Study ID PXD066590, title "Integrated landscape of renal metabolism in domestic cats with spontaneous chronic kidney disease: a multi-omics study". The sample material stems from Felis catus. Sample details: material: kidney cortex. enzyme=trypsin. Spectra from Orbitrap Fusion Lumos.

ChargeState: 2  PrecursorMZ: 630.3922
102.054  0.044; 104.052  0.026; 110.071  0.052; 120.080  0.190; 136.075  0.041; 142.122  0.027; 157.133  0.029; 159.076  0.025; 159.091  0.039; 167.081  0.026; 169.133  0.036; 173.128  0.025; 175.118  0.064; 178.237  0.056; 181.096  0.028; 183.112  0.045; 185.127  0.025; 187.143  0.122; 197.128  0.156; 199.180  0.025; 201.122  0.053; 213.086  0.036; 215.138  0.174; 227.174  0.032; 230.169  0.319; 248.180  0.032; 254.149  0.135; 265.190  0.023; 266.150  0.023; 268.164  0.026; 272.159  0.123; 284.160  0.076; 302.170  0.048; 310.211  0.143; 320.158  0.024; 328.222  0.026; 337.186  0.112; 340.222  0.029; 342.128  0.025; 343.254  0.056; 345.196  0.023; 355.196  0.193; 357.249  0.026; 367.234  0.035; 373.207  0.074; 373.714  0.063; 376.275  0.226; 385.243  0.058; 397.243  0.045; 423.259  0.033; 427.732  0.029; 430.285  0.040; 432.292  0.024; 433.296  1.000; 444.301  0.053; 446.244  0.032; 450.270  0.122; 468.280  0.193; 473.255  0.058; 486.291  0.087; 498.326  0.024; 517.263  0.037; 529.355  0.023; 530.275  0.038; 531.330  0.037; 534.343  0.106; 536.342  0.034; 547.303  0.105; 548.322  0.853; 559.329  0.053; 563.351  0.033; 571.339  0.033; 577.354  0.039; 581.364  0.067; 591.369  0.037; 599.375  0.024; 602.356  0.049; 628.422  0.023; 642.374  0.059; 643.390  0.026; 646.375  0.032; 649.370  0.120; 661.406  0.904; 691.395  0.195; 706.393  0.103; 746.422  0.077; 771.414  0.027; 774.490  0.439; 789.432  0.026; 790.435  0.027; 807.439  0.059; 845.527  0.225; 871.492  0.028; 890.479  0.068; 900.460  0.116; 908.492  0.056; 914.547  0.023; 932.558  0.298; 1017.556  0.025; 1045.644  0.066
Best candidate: LTLSALLDGK(tmt)
Estimated confidence: uncertain
Other contenders: LTLSALIDGK(tmt) [uncertain]
The sequence fits with Ile and with Leu.
Neutral mass: 1258.770 Da
Assigned peaks (best match):
376.28: y1 +K(tmt)
433.30: y2 +G
548.32: y3 +D
661.41: y4 +L
774.49: y5 +L
845.53: y6 +A
932.56: y7 +S
1045.64: y8 +L
215.14: b2 +LT
328.22: b3 +L
486.29: b5 +SA
599.38: b6 +L
643.39: y4-H2O
914.55: y7-H2O
197.13: b2-H2O
310.21: b3-H2O
397.24: b4-H2O
468.28: b5-H2O
581.36: b6-H2O
187.14: a2
157.13: internal AL-CO
159.08: internal SA
173.13: internal LS-CO
183.11: internal LS-H2O
185.13: internal AL
199.18: internal LL-CO
201.12: internal LS
227.17: internal LL
254.15: internal LSA-H2O
272.16: internal LSA
284.16: internal TLS-H2O
302.17: internal TLS
373.21: internal TLSA
385.24: internal LSAL
230.17: intact tag